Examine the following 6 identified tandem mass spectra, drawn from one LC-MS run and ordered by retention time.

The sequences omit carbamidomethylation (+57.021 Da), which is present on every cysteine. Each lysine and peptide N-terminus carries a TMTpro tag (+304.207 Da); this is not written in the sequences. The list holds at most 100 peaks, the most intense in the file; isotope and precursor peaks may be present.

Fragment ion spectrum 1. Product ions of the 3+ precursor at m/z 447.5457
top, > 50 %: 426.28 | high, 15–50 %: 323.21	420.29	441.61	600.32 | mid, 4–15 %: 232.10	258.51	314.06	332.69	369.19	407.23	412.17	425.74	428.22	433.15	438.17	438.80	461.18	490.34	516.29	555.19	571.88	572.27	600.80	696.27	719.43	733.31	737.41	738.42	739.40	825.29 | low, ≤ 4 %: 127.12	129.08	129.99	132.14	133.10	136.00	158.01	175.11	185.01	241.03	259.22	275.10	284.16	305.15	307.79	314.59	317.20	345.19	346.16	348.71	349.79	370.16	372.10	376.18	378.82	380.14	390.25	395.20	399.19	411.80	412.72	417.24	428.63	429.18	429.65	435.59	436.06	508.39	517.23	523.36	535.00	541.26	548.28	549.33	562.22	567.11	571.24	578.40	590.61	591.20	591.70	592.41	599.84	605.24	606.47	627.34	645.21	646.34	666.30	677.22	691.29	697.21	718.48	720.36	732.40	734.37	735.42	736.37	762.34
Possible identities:
1) DM[Oxidation]EEFHGR (99%)
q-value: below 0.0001; Residues whose order the peaks leave open: M2-E3
Assignments:
mz,ion
175.11,y1
232.10,y2
323.21,y5 2+
369.19,y3
370.16,y3 13C
420.29,b1
441.61,parent-H2O 3+
461.18,y7 2+
516.29,y4
517.23,y4 13C
555.19,b6 2+
645.21,y5
646.34,y5 13C
696.27,b3
697.21,b3 13C
825.29,b4

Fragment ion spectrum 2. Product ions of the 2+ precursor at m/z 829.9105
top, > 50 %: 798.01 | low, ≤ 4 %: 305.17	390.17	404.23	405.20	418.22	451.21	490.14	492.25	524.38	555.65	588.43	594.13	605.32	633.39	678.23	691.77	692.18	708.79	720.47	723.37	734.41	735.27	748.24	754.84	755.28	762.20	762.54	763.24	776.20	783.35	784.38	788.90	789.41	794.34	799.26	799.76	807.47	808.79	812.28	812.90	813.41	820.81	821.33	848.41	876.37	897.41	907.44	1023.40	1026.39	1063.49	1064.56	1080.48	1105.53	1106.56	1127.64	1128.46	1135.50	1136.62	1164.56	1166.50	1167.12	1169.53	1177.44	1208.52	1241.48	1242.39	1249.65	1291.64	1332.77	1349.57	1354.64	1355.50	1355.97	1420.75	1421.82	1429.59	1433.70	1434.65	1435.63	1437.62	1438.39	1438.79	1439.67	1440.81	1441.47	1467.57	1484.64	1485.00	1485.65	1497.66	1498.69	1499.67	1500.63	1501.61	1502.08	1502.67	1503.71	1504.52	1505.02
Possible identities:
1) INTENM[Oxidation]GQFER (90%)
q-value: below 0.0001; Residues whose order the peaks leave open: N2-R11
Assignments:
mz,ion
820.81,parent-H2O 2+
1241.48,y10
1242.39,y10 13C

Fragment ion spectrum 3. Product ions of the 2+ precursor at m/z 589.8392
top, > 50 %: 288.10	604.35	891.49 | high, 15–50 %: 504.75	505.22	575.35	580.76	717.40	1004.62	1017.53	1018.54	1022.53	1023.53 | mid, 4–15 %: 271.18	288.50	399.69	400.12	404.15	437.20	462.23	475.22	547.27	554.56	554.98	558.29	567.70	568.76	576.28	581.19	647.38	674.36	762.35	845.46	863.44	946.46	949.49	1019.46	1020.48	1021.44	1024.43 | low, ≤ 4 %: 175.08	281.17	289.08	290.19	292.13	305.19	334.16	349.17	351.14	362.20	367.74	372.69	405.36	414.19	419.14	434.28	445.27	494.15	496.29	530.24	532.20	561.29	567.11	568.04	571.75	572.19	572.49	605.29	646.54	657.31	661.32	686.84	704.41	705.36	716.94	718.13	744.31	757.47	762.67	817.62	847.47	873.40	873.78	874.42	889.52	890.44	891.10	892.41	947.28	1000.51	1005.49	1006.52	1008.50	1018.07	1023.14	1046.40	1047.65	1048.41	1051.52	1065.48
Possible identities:
1) GLEGTEIR (99%)
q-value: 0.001; Residues whose order the peaks leave open: none
Assignments:
mz,ion
175.08,y1
271.18,y2-NH3
288.10,y2 or y5 2+
334.16,a1
362.20,b1
558.29,y5-NH3
575.35,y5
576.28,y5 13C
580.76,parent-H2O 2+
604.35,b3
605.29,b3 13C
661.32,b4
704.41,y6
705.36,y6 13C
762.35,b5
873.40,b6-H2O
891.49,b6
892.41,b6 13C
1004.62,b7
1005.49,b7 13C

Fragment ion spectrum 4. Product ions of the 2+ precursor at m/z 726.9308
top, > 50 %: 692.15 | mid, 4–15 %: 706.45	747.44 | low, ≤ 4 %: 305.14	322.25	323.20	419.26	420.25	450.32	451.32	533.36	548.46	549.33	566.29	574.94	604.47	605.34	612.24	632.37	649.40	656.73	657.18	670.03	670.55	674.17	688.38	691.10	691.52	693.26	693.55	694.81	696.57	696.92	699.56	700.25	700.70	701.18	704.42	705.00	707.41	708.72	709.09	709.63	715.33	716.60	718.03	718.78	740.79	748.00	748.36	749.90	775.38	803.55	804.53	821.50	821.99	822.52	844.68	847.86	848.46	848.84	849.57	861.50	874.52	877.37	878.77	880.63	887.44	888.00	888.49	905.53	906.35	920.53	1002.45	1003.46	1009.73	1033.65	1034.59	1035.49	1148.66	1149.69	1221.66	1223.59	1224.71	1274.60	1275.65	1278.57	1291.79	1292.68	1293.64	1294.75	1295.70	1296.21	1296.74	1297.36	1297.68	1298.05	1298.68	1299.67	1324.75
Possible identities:
1) DLVDGTPK (90%)
Residues whose order the peaks leave open: L2-D4, G5-T6, P7-K8
Assignments:
mz,ion
420.25,b1
548.46,y2
549.33,y2 13C
706.45,y4
707.41,y4 13C
718.03,parent-H2O 2+
747.44,b4
905.53,b6
906.35,b6 13C
1033.65,y7

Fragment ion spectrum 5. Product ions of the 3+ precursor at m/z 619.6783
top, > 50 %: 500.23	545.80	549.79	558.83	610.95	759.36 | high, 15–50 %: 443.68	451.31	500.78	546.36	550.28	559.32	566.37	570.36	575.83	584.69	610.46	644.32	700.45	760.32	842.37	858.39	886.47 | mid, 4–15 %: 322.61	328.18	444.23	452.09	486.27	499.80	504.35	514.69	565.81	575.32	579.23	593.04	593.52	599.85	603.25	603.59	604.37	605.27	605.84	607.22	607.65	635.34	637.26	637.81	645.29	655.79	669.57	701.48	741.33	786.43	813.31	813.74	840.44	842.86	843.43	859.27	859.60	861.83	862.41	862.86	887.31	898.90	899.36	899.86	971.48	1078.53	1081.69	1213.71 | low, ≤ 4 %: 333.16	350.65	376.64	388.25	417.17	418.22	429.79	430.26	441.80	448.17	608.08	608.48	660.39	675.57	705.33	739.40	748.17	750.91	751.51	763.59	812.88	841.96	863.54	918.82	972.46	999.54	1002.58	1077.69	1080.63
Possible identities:
1) GAAPVWIVDPVDGTR (99%)
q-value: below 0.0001; Residues whose order the peaks leave open: G1-A3, P4-V5, P10-V11, G13-T14
Assignments:
mz,ion
322.61,y6 2+
333.16,y3
429.79,y8 2+
448.17,y4
486.27,y9 2+ or b3-H2O
500.23,b7 2+
504.35,b3
549.79,b8 2+
570.36,y10-H2O 2+
579.23,y10 2+
644.32,y6
645.29,y6 13C
700.45,b5
701.48,b5 13C
759.36,y7
760.32,y7 13C
842.37,b14 2+
858.39,y8
859.27,y8 13C
886.47,b6
887.31,b6 13C
971.48,y9
972.46,y9 13C
999.54,b7
1080.63,b8-H2O
1213.71,b9

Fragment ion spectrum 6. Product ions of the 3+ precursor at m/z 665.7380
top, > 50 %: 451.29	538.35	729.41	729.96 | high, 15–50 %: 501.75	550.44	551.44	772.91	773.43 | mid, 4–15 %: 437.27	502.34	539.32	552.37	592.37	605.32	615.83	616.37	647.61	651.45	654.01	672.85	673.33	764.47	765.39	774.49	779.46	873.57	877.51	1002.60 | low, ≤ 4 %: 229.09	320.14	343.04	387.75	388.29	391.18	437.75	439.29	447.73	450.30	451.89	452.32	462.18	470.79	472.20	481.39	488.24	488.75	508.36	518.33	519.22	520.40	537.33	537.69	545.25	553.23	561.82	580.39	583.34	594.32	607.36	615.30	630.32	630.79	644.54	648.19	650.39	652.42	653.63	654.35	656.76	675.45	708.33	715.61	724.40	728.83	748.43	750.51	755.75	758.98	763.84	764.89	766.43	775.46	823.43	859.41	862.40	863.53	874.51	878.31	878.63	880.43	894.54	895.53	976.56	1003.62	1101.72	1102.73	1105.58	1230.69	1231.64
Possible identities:
1) LGSIVVEVENLSK (99%)
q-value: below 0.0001; Residues whose order the peaks leave open: L1-I4
Assignments:
mz,ion
437.27,b6 2+
451.29,y1
501.75,b7 2+
538.35,y2
539.32,y2 13C
551.44,b8 2+
615.83,b9 2+
651.45,y3
652.42,y3 13C
672.85,b10 2+
675.45,b4
729.41,b11 2+
748.43,y4-NH3
765.39,y4
766.43,y4 13C
772.91,b12 2+
873.57,b6
874.51,b6 13C
877.51,y5-NH3
878.31,y5-NH3 13C
894.54,y5
895.53,y5 13C
1002.60,b7
1003.62,b7 13C
1101.72,b8
1102.73,b8 13C

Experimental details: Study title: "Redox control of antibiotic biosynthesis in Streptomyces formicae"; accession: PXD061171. Species: Streptomyces formicae. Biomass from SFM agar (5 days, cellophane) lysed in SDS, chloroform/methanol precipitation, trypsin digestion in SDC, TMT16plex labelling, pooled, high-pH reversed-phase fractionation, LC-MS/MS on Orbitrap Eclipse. Conditions of this sample: material: whole-cell biomass; medium: SFM agar; time: 5 days growth. The proteins had been digested by trypsin. Instrument: Orbitrap Eclipse, CID. The fragment scans are low resolution (about ±0.5 m/z).